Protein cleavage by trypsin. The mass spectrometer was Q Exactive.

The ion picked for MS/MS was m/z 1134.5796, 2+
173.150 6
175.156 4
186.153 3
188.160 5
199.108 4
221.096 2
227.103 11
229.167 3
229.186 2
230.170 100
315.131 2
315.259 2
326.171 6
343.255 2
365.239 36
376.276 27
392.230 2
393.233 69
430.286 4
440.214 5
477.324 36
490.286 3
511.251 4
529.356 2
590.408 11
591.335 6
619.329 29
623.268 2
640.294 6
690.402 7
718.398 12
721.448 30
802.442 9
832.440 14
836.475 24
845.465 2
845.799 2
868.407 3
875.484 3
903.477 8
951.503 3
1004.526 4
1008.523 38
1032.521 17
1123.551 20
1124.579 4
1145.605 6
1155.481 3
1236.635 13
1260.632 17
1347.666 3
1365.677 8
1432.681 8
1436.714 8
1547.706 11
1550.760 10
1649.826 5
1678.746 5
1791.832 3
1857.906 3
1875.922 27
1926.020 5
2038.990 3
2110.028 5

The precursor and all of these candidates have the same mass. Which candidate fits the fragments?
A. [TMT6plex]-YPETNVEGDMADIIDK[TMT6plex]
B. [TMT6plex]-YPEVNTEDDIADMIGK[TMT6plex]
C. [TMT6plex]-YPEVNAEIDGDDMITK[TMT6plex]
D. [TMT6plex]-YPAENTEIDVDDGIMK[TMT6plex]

It's C: [TMT6plex]-YPEVNAEIDGDDMITK[TMT6plex].

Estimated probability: 99%
Peak identities:
376.276  y1+
477.324  y2+
590.408  y3+
721.448  y4+
836.475  y5+
951.503  y6+
1008.523  y7+
1123.551  y8+
1236.635  y9+
1365.677  y10+
1436.714  y11+
1550.760  y12+
1649.826  y13+
1875.922  y15+
393.233  b1+
490.286  b2+
619.329  b3+
718.398  b4+
832.440  b5+
903.477  b6+
1032.521  b7+
1145.605  b8+
1260.632  b9+
1432.681  b11+
1547.706  b12+
1678.746  b13+
1791.832  b14+
1347.666  y10-H2O+
1857.906  y15-H2O+
365.239  a1+
591.335  a3+
690.402  a4+
875.484  a6+
1004.526  a7+
199.108  int. PE-CO
227.103  int. PE
315.131  int. NAE
326.171  int. PEV
440.214  int. PEVN
511.251  int. PEVNA
640.294  int. PEVNAE
230.170  cleaved tag